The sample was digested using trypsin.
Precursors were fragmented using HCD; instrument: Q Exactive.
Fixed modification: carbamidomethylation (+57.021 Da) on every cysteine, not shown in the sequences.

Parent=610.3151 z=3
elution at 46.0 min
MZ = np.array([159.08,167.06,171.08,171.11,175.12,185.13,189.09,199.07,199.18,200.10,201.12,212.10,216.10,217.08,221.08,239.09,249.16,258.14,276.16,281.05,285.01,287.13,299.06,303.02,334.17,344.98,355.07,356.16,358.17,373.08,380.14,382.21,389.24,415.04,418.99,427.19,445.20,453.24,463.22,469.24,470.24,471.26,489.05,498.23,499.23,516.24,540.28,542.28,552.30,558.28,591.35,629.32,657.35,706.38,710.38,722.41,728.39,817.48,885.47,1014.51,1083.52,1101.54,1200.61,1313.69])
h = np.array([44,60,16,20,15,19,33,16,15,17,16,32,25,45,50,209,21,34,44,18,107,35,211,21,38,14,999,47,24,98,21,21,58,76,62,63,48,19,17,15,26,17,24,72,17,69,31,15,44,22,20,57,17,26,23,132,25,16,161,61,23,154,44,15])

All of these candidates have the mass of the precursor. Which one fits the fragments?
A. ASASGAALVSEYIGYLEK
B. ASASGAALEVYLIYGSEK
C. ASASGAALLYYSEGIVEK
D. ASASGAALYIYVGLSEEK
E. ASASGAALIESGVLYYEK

Answer: A
Matched ions (b and y): 15 for A, 9 for B, 9 for C, 9 for D and 9 for E.

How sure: high, 98%
Labelled peaks: b2 (159.08), internal GAA (200.10), b3-H2O (212.10), internal ASG (216.10), y2-H2O (258.14), y2 (276.16), internal ASGA (287.13), internal YIG (334.17), b5-H2O (356.16), internal SEY (380.14), y3 (389.24), b6-H2O (427.19), b6 (445.20), internal EYIG (463.22), b7-H2O (498.23), b7 (516.24), y4 (552.30), b8 (629.32), y11²⁺ (657.35), b9-H2O (710.38), y6 (722.41), b9 (728.39), y7 (885.47), y8 (1014.51), y9 (1101.54), y10 (1200.61), y11 (1313.69)